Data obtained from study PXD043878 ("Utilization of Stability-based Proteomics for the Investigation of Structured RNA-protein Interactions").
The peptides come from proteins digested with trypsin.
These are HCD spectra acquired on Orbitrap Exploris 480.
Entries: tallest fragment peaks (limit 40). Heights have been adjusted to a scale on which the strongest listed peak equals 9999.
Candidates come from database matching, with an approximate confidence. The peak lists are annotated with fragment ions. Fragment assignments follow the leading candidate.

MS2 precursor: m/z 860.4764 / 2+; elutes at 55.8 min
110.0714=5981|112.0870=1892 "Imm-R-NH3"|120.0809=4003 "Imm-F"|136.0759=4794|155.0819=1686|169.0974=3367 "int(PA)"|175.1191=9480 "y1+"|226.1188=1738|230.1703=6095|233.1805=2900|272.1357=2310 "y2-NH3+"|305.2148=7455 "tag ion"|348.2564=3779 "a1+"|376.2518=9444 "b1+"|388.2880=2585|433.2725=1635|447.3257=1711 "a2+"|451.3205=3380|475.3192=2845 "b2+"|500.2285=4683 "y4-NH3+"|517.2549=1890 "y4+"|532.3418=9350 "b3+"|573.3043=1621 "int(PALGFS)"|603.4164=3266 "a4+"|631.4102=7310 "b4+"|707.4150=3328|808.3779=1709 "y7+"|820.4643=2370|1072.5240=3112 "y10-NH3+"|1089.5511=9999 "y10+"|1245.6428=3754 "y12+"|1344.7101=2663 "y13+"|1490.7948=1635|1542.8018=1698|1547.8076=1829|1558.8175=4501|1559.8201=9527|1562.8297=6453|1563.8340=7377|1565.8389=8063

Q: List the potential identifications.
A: {"(tmtpro)-AVGVPALGFSPMNR": "secure"}

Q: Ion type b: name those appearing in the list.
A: b1, b2, b3 and b4.

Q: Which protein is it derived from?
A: Aminoacylase-1 (ACY1, Q03154), residues 354 to 367.

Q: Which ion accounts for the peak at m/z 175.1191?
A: That's y1+ at m/z 175.1191, in other words the last residue (R), charge 1+.